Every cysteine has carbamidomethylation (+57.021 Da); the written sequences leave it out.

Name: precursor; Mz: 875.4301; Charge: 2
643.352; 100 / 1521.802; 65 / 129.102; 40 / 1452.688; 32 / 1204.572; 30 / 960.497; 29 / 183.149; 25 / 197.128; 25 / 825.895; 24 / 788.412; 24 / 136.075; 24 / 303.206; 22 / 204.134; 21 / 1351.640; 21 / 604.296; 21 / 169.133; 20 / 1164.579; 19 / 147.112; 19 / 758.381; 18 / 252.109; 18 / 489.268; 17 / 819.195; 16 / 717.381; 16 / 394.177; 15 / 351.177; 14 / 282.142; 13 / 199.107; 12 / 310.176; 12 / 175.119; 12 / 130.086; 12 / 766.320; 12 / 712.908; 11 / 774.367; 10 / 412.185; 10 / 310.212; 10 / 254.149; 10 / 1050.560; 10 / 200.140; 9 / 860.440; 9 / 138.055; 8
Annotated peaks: y1-H2O = 129.102, y1-NH3 = 130.086, y1 = 147.112, a2 = 169.133, b2 = 197.128, y2 = 204.134, y3 = 303.206, y5 = 489.268, y6 = 604.296, y7 = 717.381, y8 = 788.412, y16++ = 825.895, y10 = 960.497, y12 = 1204.572, y13 = 1351.640, y14 = 1452.688
Sequences that fit:
  VPTTFDETAALDGEVGK: 99%
Formula: C76H120N18O29 | Theoretical neutral mass: 1748.8469 Da | Precursor mass error: -0.7 ppm | Protein's organism: Flavobacterium johnsoniae | Stretches of unproven order: D6-E7, T8-A9, G13-E14

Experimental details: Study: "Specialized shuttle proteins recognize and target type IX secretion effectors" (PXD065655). The origin of the sample is Flavobacterium johnsoniae. Cells cross-linked with DSSO, lysed in DDM, anti-GFP agarose pull-down, short SDS-PAGE stacking, in-gel trypsin digest; nanoLC C18 50 cm, Q Exactive Plus, data-dependent top-10 HCD, label-free quantification. Sample conditions: strain: CJ1827 (streptomycin-resistant derivative of ATCC 17061); material: cell lysate; medium: Casitone Yeast Extract (CYE); extract: anti-GFP co-immunoprecipitation after DSSO cross-linking. The proteins had been digested by trypsin. Spectra from Q Exactive Plus. The peak lists were processed by MaxQuant, which moves fragments of known charge to their 1+ m/z.